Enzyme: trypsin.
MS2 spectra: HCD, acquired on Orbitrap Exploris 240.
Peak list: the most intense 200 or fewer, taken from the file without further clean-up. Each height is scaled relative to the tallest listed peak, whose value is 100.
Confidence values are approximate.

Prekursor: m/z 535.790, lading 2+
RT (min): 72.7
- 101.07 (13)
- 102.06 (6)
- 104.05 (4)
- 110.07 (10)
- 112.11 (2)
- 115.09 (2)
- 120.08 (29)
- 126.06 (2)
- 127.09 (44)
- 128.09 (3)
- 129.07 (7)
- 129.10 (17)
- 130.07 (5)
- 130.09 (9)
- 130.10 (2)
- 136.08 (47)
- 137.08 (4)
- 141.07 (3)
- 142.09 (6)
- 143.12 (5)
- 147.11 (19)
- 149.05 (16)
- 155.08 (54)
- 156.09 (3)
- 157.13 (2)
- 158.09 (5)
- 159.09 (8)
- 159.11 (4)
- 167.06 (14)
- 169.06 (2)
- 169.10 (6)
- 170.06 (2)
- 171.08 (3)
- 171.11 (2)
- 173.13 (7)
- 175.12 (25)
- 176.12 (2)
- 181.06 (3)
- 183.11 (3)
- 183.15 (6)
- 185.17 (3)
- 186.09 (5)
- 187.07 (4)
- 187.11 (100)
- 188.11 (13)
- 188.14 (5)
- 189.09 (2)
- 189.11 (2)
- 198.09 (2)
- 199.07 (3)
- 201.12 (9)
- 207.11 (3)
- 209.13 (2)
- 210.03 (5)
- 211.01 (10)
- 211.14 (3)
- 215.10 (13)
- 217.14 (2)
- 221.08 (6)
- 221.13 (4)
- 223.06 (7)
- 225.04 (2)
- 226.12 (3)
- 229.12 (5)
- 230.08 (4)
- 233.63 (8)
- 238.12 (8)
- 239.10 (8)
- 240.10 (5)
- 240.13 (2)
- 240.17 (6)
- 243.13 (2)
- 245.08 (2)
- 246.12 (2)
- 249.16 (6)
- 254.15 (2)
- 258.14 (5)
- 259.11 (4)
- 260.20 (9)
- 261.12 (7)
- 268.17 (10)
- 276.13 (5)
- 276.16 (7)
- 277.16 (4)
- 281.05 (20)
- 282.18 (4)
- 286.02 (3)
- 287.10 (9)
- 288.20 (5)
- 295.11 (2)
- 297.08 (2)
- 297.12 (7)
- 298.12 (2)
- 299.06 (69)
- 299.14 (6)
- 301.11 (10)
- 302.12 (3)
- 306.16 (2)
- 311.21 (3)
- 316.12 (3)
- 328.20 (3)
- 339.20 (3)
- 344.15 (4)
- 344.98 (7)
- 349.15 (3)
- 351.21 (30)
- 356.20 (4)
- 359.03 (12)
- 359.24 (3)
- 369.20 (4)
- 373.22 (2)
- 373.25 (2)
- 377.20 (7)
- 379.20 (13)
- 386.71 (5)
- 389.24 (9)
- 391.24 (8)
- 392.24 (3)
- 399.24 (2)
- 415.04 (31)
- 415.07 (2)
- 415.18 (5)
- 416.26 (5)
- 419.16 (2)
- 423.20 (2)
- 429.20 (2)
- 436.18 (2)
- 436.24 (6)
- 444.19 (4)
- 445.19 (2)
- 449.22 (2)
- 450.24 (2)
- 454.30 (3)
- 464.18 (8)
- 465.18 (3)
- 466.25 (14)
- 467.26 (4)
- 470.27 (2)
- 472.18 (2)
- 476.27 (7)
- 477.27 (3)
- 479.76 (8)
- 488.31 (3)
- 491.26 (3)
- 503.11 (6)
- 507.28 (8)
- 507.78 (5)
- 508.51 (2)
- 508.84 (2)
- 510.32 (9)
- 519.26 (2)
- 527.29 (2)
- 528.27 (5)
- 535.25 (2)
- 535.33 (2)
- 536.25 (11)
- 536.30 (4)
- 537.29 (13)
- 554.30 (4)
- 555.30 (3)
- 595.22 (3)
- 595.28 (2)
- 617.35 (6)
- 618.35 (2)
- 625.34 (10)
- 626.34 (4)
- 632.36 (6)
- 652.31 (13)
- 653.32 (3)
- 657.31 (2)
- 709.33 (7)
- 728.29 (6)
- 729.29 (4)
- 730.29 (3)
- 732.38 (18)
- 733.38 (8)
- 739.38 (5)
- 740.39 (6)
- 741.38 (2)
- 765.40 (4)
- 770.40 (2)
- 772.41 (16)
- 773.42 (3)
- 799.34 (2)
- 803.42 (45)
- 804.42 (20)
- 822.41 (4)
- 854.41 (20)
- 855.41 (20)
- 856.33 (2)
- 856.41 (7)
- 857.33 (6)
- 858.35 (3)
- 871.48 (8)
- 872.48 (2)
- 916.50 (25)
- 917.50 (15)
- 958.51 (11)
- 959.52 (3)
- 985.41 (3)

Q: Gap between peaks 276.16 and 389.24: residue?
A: Difference 113.08, in line with leucine or isoleucine (L/I) (residue mass 113.08).

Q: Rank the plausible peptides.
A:
#1 GPLADEVLEK - 99%

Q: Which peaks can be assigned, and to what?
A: y1+ = 147.11, y2+ = 276.16, y3+ = 389.24, y4+ = 488.31, y5+ = 617.35, y6+ = 732.38, y7+ = 803.42, y8+ = 916.50, y9++ = 507.28, b2+ = 155.08, b3+ = 268.17, b4+ = 339.20, y1-H2O+ = 129.10, y1-NH3+ = 130.09, y2-H2O+ = 258.14, y8-NH3++ = 450.24, a2+ = 127.09, a3+ = 240.17, a4+ = 311.21, int. PLA = 282.18, int. ADE = 316.12, int. DEV = 344.15, int. ADEV = 415.18, int. LADE = 429.20, imm(E) = 102.06, a2+ iso1 = 128.09, b2+ iso1 = 156.09, y9++ iso1 = 507.78, y5+ iso1 = 618.35, y6+ iso1 = 733.38, y7+ iso1 = 804.42, y8+ iso1 = 917.50

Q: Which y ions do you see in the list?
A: y1, y2, y3, y4, y5, y6, y7, y8 and y9.

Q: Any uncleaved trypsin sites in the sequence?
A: Zero.

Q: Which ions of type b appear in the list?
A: b2, b3 and b4.

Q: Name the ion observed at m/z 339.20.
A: The peak at m/z 339.20 is assigned to b4+, which represents the first 4 residues (GPLA), charge 1+.